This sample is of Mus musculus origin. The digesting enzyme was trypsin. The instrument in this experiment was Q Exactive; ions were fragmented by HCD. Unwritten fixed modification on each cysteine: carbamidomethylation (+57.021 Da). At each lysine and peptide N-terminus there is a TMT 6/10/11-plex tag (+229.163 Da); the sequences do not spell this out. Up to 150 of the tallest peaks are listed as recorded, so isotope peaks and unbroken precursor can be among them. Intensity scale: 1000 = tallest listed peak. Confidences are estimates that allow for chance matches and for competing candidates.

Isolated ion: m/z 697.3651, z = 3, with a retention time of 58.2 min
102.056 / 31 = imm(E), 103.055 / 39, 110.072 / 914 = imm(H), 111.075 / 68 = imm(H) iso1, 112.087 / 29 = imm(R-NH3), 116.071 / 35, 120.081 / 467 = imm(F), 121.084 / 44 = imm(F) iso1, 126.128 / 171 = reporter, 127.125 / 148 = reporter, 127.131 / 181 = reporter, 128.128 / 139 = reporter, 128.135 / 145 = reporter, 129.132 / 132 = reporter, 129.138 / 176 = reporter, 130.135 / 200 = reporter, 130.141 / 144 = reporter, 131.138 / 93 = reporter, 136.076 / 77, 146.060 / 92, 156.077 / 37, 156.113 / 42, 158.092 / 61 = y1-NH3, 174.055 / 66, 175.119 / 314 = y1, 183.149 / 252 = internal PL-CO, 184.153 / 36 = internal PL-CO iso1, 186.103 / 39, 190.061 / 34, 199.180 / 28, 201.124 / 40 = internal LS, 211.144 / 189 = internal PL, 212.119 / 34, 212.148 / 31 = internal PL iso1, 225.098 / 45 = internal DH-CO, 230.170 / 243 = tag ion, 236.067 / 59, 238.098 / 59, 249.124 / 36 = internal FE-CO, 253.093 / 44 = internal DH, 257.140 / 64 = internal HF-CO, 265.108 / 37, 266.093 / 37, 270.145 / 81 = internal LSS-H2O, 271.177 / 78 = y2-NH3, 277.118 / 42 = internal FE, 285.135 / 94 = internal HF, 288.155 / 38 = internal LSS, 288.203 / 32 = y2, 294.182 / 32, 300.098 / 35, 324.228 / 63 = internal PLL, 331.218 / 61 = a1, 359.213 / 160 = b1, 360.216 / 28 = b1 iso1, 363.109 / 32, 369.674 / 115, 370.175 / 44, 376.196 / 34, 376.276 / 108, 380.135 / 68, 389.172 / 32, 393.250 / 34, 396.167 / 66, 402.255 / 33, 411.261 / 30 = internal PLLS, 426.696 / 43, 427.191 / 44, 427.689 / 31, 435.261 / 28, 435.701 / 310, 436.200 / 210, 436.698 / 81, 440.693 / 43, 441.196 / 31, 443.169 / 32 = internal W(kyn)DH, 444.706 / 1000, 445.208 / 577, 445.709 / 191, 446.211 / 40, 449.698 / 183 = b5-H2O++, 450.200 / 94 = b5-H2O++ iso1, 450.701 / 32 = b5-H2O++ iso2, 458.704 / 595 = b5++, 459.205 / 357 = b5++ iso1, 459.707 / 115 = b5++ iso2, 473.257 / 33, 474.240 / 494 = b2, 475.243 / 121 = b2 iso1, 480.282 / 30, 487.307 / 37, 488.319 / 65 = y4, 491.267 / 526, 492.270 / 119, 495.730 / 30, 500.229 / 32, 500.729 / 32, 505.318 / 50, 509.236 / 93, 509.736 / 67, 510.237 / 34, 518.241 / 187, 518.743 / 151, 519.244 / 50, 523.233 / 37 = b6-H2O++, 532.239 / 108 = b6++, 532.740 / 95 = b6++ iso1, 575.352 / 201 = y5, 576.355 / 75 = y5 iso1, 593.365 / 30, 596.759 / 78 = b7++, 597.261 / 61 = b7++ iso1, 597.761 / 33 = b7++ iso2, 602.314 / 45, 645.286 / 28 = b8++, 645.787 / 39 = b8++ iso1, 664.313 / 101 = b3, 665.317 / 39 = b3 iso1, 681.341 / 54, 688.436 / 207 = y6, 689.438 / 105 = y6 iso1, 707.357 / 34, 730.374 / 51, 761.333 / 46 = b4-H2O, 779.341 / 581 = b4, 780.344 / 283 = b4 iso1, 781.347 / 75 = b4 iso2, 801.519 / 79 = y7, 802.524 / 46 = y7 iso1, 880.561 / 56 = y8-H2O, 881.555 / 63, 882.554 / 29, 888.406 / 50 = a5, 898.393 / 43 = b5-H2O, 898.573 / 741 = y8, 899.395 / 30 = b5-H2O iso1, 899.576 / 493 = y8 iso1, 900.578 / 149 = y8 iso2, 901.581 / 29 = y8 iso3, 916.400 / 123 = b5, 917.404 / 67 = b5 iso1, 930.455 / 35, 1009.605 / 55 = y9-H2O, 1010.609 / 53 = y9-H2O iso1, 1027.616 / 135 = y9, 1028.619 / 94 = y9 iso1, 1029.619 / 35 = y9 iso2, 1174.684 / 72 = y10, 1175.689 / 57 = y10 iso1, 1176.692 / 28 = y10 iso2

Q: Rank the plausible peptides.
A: EDW(kyn)DHFEPLLSSLLR (0.90)